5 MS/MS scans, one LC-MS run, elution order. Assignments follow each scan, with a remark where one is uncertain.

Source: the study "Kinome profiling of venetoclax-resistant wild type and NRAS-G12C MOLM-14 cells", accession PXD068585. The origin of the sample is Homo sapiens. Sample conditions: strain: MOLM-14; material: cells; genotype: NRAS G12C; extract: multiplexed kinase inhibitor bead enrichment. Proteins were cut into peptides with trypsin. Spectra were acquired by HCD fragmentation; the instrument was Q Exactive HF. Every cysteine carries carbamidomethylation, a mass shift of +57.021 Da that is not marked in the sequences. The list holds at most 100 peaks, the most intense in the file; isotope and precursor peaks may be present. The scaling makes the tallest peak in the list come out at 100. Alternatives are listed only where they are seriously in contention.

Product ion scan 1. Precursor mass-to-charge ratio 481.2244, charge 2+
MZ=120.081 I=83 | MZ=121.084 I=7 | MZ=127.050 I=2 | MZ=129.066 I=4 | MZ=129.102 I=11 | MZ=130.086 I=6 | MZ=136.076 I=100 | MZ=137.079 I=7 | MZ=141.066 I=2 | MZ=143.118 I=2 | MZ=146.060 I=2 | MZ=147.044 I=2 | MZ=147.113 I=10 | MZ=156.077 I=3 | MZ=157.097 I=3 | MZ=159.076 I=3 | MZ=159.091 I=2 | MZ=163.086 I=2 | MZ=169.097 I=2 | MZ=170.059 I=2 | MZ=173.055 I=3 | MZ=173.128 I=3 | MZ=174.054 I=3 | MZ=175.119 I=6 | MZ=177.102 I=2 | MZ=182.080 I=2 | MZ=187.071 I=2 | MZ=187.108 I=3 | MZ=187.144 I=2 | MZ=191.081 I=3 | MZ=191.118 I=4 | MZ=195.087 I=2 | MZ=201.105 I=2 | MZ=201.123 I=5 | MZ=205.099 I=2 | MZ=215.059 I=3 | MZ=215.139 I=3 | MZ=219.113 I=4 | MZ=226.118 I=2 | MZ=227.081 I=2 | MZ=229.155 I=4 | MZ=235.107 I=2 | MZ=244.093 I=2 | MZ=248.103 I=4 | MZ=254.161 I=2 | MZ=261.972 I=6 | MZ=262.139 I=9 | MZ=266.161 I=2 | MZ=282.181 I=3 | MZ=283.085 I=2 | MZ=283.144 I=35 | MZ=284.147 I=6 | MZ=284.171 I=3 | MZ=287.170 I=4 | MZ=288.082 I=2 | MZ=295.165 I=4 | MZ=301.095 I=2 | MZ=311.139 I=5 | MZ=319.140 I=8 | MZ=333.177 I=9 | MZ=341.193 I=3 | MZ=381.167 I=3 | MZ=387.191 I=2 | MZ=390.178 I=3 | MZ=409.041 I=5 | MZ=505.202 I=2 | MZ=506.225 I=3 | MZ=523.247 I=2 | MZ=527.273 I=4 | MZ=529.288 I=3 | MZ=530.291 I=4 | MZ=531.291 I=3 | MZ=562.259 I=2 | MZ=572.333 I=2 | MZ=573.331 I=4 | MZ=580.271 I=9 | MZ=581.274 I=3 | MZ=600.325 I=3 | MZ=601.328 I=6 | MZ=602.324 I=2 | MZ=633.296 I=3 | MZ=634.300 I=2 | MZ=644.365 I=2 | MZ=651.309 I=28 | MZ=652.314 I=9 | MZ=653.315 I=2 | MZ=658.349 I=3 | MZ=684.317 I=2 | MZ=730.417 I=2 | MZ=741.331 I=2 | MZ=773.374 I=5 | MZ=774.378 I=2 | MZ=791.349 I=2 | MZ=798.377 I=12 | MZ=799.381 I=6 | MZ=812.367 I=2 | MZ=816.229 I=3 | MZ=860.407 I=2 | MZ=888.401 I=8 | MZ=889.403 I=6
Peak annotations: y1 at 147.113; y2 at 262.139; y3 at 333.177; y4 at 523.247; y5 at 580.271; y6 at 651.309; y7 at 798.377; b2 at 311.139; y1-18 at 129.102; y1-17 at 130.086; y4-17 at 506.225; y5-18 at 562.259; y6-18 at 633.296; a2 at 283.144; internal-AG at 129.066; internal-AD-28 at 159.076; internal-AD at 187.071; internal-FA-28 at 191.118; internal-FA at 219.113; internal-GW[Trp->Kynurenin] at 248.103; internal-AGW[Trp->Kynurenin] at 319.140; internal-AGW[Trp->Kynurenin]A at 390.178; imm. F at 120.081; imm. Y at 136.076; imm. W at 159.091; imm. F 13C at 121.084; imm. Y 13C at 137.079; a2 13C at 284.147; y5 13C at 581.274; y6-18 13C at 634.300; y6 13C at 652.314; y6 13C2 at 653.315; y7 13C at 799.381
Top hit: YFAGW[Trp->Kynurenin]ADK
Confidence in the match: fairly high, 90%
Mass error: +0.1 ppm

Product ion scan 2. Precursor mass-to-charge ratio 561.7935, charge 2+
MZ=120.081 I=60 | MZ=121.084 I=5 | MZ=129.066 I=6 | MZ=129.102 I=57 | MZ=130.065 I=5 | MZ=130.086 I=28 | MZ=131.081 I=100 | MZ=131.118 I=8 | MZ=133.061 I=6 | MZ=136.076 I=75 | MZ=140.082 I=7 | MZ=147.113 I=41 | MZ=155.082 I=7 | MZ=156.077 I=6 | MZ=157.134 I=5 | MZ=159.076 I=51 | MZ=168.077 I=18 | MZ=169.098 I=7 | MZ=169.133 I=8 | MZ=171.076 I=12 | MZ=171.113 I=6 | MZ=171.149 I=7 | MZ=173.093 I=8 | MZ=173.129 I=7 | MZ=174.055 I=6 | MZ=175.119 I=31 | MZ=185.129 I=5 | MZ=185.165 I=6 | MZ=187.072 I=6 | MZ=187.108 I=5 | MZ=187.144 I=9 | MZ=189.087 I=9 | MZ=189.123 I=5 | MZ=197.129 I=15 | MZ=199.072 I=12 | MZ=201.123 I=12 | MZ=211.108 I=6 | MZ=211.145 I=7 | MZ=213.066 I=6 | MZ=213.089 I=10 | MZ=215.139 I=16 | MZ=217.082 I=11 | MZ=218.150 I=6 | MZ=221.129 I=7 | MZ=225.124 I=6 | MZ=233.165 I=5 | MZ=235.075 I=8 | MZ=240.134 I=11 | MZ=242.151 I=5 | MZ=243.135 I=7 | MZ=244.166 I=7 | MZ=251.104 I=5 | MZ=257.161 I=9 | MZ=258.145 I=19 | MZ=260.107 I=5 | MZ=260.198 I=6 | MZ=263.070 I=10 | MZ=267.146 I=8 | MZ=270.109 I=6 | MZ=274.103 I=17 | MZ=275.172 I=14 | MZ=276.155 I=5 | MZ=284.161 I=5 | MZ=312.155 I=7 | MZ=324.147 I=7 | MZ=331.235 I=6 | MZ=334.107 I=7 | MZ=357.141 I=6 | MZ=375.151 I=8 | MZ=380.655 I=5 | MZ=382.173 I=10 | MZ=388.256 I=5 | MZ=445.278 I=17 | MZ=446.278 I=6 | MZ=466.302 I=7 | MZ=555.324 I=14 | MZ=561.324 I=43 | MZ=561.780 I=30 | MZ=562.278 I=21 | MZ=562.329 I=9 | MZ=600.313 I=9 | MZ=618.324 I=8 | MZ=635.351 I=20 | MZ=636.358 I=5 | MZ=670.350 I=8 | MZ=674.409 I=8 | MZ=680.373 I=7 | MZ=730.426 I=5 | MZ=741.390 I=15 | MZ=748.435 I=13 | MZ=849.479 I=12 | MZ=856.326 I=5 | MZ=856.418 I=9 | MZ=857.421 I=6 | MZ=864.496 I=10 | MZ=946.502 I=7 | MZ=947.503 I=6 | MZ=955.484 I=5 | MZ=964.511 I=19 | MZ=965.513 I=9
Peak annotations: y1 at 147.113; y2 at 275.172; y3 at 388.256; y4 at 445.278; y5 at 635.351; y6 at 748.435; y7 at 849.479; y8 at 964.511; b2 at 159.076; b3 at 274.103; b4 at 375.151; y1-18 at 129.102; y1-17 at 130.086; y2-18 at 257.161; y2-17 at 258.145; y5-17 at 618.324; y8-18 at 946.502; b4-18 at 357.141; a2 at 131.081; y4 13C at 446.278; y5 13C at 636.358; y8-18 13C at 947.503; y8 13C at 965.513
Top hit: SADTLW[Trp->Kynurenin]GIQK
Confidence in the match: fairly high, 90%
Mass error: +0.7 ppm

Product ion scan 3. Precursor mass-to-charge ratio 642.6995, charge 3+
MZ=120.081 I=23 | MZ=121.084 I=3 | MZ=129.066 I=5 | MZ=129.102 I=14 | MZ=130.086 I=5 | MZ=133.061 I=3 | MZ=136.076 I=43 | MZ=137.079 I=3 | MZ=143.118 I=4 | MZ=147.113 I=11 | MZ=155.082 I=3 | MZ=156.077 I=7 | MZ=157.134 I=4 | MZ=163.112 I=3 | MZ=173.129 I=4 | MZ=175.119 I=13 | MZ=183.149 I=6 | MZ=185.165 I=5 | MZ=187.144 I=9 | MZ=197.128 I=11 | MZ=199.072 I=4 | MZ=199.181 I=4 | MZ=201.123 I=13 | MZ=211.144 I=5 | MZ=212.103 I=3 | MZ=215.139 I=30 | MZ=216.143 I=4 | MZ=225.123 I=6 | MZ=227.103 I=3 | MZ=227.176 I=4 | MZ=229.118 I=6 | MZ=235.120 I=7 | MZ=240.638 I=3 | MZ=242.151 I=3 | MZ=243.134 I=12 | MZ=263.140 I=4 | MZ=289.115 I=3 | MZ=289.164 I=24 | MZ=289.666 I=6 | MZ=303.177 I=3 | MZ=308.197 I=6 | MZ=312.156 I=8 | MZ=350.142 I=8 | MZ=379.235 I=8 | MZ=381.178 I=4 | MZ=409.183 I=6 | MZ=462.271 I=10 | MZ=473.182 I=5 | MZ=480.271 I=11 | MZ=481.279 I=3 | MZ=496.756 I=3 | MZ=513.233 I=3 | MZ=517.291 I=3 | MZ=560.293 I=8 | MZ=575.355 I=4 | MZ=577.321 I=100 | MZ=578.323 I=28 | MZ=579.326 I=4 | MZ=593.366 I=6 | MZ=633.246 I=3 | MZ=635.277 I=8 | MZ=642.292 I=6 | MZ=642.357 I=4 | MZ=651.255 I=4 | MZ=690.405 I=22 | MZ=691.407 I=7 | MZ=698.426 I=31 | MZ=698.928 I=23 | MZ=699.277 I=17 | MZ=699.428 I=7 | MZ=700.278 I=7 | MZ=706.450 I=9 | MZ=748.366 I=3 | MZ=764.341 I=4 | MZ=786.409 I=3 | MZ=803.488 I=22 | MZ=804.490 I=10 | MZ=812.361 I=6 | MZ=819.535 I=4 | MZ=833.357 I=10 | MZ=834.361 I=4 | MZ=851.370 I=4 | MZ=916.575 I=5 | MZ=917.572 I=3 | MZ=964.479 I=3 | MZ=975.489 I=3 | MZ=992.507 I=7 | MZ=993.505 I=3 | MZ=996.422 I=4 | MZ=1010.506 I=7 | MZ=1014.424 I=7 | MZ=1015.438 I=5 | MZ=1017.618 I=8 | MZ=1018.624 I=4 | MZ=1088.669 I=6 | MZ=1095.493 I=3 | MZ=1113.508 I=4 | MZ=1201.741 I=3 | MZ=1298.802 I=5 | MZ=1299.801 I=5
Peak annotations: y1 at 175.119; y4 at 480.271; y4(2+) at 240.638; y5 at 577.321; y5(2+) at 289.164; y6 at 690.405; y7 at 803.488; y8 at 916.575; y9 at 1017.618; y10 at 1088.669; y11 at 1201.741; y12 at 1298.802; y13(2+) at 698.426; b2 at 243.134; b10 at 1010.506; y5-17 at 560.293; b2-18 at 225.123; b3-18 at 312.156; b5-18 at 513.233; b10-18 at 992.507; a2 at 215.139; internal-LS-28 at 173.129; internal-PL-28 at 183.149; internal-IL-28 at 199.181; internal-LS at 201.123; internal-PL at 211.144; internal-NP at 212.103; internal-IL at 227.176; internal-PH at 235.120; internal-SSN at 289.115; internal-PPL at 308.197; internal-PPLA at 379.235; internal-PPLATI at 593.366; a2 13C at 216.143; y5(2+) 13C at 289.666; y5 13C at 578.323; y5 13C2 at 579.326; y6 13C at 691.407; y13(2+) 13C at 698.928; y13(2+) 13C2 at 699.428; y7 13C at 804.490; y8 13C at 917.572; b10-18 13C at 993.505; y9 13C at 1018.624; y12 13C at 1299.801
Top hit: ELSSNPPLATILIPPHAR
Confidence in the match: high, 99%
Mass error: +1.7 ppm

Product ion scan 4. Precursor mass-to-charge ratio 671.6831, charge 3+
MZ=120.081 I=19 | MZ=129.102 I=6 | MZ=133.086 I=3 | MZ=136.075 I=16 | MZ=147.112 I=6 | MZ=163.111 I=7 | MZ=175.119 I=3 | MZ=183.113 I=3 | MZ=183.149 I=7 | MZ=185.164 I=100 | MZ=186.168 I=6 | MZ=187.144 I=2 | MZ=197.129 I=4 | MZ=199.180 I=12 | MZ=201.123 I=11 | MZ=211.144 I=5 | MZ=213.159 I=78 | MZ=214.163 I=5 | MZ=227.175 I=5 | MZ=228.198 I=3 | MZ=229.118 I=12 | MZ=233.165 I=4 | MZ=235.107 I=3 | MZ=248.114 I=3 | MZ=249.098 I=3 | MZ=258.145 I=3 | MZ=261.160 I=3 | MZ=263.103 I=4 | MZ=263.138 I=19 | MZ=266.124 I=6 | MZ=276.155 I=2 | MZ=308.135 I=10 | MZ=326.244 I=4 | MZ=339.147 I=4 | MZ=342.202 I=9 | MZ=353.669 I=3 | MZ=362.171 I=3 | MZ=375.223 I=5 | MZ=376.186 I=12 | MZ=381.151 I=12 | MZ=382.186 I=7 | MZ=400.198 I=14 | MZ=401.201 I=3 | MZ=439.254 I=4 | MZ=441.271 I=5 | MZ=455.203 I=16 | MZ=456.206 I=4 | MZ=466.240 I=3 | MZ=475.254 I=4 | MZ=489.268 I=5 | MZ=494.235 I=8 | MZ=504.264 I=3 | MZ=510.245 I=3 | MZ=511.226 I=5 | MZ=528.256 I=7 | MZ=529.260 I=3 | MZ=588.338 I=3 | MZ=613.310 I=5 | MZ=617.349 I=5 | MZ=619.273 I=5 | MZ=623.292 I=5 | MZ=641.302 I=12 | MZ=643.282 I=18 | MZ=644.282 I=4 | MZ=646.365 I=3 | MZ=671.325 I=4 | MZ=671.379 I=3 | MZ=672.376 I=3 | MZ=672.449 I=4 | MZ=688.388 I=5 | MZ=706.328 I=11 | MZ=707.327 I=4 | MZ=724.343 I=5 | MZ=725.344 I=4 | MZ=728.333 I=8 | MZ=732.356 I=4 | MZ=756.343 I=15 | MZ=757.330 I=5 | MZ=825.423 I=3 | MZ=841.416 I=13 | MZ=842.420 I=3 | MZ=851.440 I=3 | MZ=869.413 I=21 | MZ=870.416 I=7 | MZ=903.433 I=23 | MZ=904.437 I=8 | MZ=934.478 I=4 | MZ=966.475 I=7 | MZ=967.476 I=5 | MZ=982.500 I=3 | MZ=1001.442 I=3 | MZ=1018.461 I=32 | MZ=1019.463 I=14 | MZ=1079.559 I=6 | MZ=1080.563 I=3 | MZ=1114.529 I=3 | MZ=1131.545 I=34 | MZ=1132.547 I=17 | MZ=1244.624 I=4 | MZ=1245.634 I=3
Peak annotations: y1 at 147.112; y2 at 276.155; y3 at 375.223; y4 at 504.264; y5 at 617.349; y6 at 688.388; y7 at 851.440; y8 at 966.475; y9 at 1079.559; b2 at 308.135; b3 at 455.203; b5 at 623.292; b6 at 724.343; b8 at 934.478; y1-18 at 129.102; y2-18 at 258.145; b6-18 at 706.328; b6-18(2+) at 353.669; imm. F at 120.081; imm. Y at 136.075; b3 13C at 456.206; b6-18 13C at 707.327; b6 13C at 725.344; y8 13C at 967.476; y9 13C at 1080.563
Top hit: [Acetyl]-QHFPATPLLDYALEVEK
Confidence in the match: medium, 75%

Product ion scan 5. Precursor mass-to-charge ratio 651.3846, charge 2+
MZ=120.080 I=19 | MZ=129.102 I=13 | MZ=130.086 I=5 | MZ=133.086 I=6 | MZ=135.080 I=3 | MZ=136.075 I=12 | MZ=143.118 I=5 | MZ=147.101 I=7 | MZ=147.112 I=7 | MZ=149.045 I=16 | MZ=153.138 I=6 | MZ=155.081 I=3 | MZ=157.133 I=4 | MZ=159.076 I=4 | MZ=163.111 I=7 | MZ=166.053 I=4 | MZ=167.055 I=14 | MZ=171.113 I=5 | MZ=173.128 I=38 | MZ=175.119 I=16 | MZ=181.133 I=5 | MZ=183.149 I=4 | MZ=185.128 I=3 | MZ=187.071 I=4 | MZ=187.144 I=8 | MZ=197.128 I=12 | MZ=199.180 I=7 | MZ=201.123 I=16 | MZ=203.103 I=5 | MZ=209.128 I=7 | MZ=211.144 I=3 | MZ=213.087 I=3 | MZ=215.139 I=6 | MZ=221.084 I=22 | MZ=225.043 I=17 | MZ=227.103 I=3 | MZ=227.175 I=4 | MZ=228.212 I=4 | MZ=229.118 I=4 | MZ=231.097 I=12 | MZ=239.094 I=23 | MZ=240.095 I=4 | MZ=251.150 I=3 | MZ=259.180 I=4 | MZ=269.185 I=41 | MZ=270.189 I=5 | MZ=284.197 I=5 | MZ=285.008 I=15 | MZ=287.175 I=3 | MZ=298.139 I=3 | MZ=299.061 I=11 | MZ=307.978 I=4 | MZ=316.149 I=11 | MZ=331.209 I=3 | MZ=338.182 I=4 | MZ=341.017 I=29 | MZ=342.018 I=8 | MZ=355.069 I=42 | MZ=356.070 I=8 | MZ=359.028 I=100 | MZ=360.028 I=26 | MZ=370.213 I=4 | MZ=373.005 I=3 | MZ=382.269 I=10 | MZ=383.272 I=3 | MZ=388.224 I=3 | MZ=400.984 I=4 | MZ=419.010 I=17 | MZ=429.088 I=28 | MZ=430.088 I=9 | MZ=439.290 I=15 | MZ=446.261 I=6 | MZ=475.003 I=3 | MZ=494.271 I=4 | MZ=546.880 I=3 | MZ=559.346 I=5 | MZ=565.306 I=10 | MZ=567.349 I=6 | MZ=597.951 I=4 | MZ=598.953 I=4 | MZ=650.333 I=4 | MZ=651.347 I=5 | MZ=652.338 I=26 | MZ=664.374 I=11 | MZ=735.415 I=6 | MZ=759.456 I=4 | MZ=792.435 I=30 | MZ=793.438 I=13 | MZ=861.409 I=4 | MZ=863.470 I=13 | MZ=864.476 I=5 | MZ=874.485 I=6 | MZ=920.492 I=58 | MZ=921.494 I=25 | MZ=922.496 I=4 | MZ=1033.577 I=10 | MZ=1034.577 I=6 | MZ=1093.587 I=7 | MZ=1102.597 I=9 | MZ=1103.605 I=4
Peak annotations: y1 at 175.119; y3 at 331.209; y4 at 494.271; y5 at 565.306; y6 at 664.374; y7 at 735.415; y8 at 792.435; y9 at 863.470; y10 at 920.492; y11 at 1033.577; b2 at 269.185; b3 at 382.269; b4 at 439.290; b6 at 567.349; internal-LLG at 284.197; imm. Y at 136.075; b2 13C at 270.189; b3 13C at 383.272; y8 13C at 793.438; y9 13C at 864.476; y10 13C at 921.494; y10 13C2 at 922.496; y11 13C at 1034.577
Top hit: [Acetyl]-LLLGAGAVAYGVR
Confidence in the match: fairly high, 85%
Mass error: +3.3 ppm